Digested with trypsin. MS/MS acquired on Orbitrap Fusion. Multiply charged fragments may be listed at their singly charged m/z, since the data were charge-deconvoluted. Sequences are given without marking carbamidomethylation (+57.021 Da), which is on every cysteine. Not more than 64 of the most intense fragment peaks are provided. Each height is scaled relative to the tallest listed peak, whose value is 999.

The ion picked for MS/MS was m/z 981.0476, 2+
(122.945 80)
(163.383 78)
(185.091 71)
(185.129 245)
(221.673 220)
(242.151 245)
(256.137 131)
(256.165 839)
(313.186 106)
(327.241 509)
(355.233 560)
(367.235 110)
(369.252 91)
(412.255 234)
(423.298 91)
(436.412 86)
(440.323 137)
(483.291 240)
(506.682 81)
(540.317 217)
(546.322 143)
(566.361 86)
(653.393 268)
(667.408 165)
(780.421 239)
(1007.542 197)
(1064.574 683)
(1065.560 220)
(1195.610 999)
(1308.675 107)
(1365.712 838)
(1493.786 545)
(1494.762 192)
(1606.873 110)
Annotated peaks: {"1195.610": "y12", "256.165": "b3", "1365.712": "y14", "1064.574": "y11", "355.233": "b4", "1493.786": "y16", "653.393": "b8", "242.151": "int. AAV", "185.129": "b2", "780.421": "y7", "1007.542": "y10", "546.322": "y5", "1606.873": "y17", "1308.675": "y13"}
Top hit: LAAVLGAGIMGGGIAYQSALK
Confidence: 0.99
Modifications: none
Molecular formula: C88H149N23O25S
Explained intensity: 66%
Order not shown by the fragments: L1-A2, G6-A7, G12-I14, A15-Y16, Q17-K21